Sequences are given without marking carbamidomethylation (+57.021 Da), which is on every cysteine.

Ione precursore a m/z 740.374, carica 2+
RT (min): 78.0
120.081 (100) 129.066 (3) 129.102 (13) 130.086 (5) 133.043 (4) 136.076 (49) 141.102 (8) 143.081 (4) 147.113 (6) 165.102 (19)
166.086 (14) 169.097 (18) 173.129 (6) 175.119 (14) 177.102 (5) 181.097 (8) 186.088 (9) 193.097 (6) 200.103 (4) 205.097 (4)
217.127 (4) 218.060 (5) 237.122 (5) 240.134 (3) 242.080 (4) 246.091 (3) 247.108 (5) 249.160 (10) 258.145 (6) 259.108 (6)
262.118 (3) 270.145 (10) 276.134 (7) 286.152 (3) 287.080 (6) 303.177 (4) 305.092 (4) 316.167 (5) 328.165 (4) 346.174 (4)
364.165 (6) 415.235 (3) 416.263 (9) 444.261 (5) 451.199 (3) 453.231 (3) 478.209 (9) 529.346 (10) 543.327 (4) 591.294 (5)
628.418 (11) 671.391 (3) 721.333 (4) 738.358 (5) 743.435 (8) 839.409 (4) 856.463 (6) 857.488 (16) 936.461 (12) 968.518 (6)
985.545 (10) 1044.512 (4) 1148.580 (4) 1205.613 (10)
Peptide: KPAFVQANMGQAAF, fairly high, 90%
Formula: C67H102N18O18S | Monoisotopic mass: 1478.7340 Da | Intensity explained: 28% | Cleavages seen: 7 of 13 | Termini: one end was not made by the enzyme
Fragment ions:
- imm. F, 120.081
- y1, 166.086
- y2, 237.122
- int PAF, 316.167
- int PAFV, 415.235
- a4, 416.263
- b4, 444.261
- b5, 543.327
- b6, 671.391
- b8, 856.463
- b10, 1044.512

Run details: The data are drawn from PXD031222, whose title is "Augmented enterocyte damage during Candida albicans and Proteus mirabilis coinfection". The study's record names Candida albicans and Proteus mirabilis HI4320. Experimental condition: strain: HI4320; medium: KBM cell culture medium; treatment: none (unconditioned medium); time: 5 h. Digest: trypsin. The experiment used Q Exactive HF as its mass spectrometer.